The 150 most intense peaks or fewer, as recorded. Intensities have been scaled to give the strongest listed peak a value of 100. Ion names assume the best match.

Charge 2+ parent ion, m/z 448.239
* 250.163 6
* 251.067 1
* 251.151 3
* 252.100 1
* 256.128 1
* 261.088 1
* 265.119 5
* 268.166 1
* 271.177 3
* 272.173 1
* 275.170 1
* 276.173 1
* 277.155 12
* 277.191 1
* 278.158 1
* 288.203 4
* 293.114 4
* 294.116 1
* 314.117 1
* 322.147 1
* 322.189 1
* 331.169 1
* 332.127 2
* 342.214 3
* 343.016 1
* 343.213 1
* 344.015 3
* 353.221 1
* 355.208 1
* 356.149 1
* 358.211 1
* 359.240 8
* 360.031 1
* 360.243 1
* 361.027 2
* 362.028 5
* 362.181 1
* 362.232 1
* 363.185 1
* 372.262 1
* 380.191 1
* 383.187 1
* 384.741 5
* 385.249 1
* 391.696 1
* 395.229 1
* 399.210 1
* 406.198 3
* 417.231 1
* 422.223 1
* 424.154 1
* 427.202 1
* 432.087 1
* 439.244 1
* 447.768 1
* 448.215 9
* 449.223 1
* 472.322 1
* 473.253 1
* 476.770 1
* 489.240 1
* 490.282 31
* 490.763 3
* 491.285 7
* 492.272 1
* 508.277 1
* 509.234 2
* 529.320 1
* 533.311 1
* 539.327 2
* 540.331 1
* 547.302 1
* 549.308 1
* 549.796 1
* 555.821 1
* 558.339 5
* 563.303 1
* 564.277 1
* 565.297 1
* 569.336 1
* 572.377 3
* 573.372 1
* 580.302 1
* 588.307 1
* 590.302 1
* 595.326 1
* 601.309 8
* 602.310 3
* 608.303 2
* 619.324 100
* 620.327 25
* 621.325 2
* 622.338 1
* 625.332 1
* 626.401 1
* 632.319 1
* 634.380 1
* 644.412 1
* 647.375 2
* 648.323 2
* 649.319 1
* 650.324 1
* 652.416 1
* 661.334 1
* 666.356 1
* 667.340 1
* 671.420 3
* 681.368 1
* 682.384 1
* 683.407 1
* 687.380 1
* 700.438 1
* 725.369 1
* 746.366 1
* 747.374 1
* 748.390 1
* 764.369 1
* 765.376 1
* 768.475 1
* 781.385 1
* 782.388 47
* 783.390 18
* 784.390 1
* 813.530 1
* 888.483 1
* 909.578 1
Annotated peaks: y2 at 288.203, y3 at 359.240, y4 at 490.282, y5 at 619.324, y6 at 782.388, y6++ at 391.696, b2 at 277.155, b3 at 406.198, y2-NH3 at 271.177, y3-NH3 at 342.214, y4-NH3 at 473.253, y5-H2O at 601.309, y6-H2O at 764.369, y6-NH3++ at 383.187, int EM at 261.088, int YE-CO at 265.119, int YE at 293.114, int EMA-H2O at 314.117, int EMA at 332.127, int YEM at 424.154, b2 13C at 278.158, int YE 13C at 294.116, y3 13C at 360.243, y4 13C at 491.285, y5-H2O 13C at 602.310, y5 13C at 620.327, y5 13C2 at 621.325, y6-H2O 13C at 765.376, y6 13C at 783.390, y6 13C2 at 784.390
Call: LYEMALR (very strong)
Modifications: none; Chemical formula: C40H66N10O11S; Calculated mass: 894.4633 Da; Matched intensity: 71%; Bonds covered: 5 of 6; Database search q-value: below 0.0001; Species: Myxococcus xanthus; Order not fixed by the main ion series: L6-R7
Looks chimeric with: HLEEVKPFLQSIKPK (4+), giving b2 at 251.151, y3 at 372.262, b3 at 380.191, b4 at 509.234, y5 at 572.377, b5 at 608.303, y6 at 700.438

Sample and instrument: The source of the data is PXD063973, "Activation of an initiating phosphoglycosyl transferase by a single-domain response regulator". Origin (species): Myxococcus xanthus DK 1622. Experimental condition: strain: DK1622 background; material: cells. The sample was digested using trypsin. Fragmentation was carried out by HCD, with Orbitrap Exploris 480 as the instrument.